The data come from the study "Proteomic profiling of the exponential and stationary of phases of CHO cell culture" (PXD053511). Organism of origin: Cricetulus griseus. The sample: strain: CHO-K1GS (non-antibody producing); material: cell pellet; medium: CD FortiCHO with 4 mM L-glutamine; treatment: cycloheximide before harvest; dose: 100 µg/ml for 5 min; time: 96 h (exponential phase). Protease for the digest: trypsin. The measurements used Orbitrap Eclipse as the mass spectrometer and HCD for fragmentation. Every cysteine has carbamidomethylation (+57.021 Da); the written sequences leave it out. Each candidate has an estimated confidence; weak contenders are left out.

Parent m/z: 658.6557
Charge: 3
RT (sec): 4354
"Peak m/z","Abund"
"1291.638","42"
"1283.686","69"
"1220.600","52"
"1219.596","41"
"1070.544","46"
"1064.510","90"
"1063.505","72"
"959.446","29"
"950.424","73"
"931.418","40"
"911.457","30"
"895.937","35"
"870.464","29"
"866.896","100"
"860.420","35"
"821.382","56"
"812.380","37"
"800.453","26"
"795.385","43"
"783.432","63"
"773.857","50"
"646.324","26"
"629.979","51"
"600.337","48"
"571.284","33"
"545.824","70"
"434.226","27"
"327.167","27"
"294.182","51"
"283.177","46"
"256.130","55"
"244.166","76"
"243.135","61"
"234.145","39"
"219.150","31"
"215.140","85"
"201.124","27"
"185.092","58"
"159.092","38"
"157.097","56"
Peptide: SPAAEDIAGVLESYHAESK
Match confidence: high
Could also be: none
Chemical formula: C85H132N22O32 | Theoretical neutral mass: 1972.9378 Da | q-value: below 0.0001 | Order not fixed by the main ion series: S1-P2, E5-A8, S13-Y14, A16-E17, S18-K19
Peak annotations: [(1064.510, "y9+i"), (950.424, "y8"), (1063.505, "y9"), (185.092, "b2"), (821.382, "y7"), (157.097, "a2"), (256.130, "b3"), (1220.600, "y11+i"), (1219.596, "y11"), (234.145, "y2"), (812.380, "b9"), (571.284, "y5"), (911.457, "b10"), (434.226, "y4"), (327.167, "b4")]
Probable co-eluting peptide: FKMPSFGVSSPGKPTVDASLDVAAPK, charge 4, m/z 659.10; its peaks: y2 244.166, y6 600.337, b7 795.385, y8 800.453, y13 1283.686